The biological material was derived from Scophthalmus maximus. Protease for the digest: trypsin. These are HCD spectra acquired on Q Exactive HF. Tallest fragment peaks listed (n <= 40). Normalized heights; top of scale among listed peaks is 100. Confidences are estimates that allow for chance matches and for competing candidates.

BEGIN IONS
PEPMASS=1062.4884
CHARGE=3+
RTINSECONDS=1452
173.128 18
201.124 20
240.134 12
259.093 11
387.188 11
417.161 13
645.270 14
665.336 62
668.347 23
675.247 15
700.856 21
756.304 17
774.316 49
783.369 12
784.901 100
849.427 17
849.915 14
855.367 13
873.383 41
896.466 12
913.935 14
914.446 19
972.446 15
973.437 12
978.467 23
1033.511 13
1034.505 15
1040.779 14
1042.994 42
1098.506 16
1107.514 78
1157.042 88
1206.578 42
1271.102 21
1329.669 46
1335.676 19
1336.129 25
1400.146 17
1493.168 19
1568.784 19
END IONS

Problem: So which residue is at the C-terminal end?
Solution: Arginine (R)

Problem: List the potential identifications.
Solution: VTGEEEEVVEEEEEPAAPAQHIDTHTGPR
Reliability: near certain
Other contenders: n/a

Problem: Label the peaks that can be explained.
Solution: 173.128: a2, 201.124: b2, 240.134: b3-H2O, 259.093: int EE, 387.188: b4, 417.161: int TGEE, 645.270: b6, 665.336: y12++, 668.347: y6, 700.856: y13++, 756.304: b7-H2O, 774.316: b7, 783.369: y7, 784.901: y15++, 849.427: y16++, 855.367: b8-H2O, 873.383: b8, 896.466: y8, 913.935: y17++, 972.446: b9, 978.467: y18++, 1033.511: y9, 1034.505: y9 isotope, 1042.994: y19++, 1098.506: y20-H2O++, 1107.514: y20++, 1157.042: y21++, 1206.578: y22++, 1271.102: y23++, 1329.669: y12, 1400.146: y25++, 1493.168: y27++, 1568.784: y15

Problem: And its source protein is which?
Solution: Putative Golgi integral membrane protein 4 (SMAX5B_010213, A0A2U9B5P0), residues 915 to 943; number of other genes with the same peptide: 1.

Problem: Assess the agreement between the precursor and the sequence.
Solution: The calculated value is m/z 1062.4884, and the resulting error is 0.0 ppm.

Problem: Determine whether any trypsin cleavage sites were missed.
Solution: No, none.

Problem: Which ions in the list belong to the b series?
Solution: b2, b4, b6, b7, b8 and b9.